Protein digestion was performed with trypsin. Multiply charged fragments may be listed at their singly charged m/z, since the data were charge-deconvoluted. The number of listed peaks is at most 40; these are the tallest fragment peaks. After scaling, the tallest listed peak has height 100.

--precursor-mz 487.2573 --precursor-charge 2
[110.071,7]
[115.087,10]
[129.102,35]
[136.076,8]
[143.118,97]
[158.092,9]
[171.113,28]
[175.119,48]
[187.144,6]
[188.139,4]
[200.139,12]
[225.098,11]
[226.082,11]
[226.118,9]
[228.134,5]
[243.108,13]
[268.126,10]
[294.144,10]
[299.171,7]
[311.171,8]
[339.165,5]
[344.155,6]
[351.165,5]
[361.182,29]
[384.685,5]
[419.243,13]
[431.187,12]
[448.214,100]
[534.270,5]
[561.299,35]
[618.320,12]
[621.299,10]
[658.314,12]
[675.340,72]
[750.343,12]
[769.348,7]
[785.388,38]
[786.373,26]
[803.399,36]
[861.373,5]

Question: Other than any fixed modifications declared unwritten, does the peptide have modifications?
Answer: Negative.

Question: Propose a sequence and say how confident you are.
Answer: GLQNISGER (prob. 99%)

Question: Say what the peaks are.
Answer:
m/z 143.12: a2
m/z 158.09: y1-NH3
m/z 171.11: b2
m/z 175.12: y1
m/z 200.14: int(NI-CO)
m/z 228.13: int(NI)
m/z 243.11: int(QN)
m/z 299.17: b3
m/z 344.16: y3-NH3
m/z 361.18: y3
m/z 431.19: y4-NH3
m/z 448.21: y4
m/z 561.30: y5
m/z 658.31: y6-NH3
m/z 675.34: y6
m/z 785.39: y7-H2O
m/z 786.37: y7-NH3
m/z 803.40: y7

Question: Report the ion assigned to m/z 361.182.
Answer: m/z 361.182 is identified as y3, representing the last 3 residues (GER), charge 1+.